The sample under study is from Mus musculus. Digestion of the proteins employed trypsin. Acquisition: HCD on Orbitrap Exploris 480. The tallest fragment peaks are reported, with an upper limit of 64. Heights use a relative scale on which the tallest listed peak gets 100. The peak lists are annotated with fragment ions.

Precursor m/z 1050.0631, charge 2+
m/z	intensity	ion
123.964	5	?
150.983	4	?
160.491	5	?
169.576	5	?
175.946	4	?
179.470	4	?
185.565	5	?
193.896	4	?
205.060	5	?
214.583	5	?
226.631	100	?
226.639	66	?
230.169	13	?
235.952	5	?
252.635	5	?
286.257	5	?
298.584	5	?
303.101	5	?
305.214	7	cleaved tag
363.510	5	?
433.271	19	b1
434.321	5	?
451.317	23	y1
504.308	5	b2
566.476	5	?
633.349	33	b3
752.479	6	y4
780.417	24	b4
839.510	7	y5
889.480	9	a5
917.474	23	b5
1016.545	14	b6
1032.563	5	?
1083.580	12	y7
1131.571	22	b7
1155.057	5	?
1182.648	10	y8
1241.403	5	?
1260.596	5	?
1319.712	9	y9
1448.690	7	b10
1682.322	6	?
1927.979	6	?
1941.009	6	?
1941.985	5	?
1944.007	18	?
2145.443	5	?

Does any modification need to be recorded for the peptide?
Yes, it bears a TMTpro tag on the N-terminus and a TMTpro tag on K13.

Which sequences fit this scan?
[TMTpro]-QAEFHVDESTTVK[TMTpro] - firm

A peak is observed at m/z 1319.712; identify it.
The peak at m/z 1319.712 is assigned to y9, which represents the last 9 residues (HVDESTTVK), charge 1+.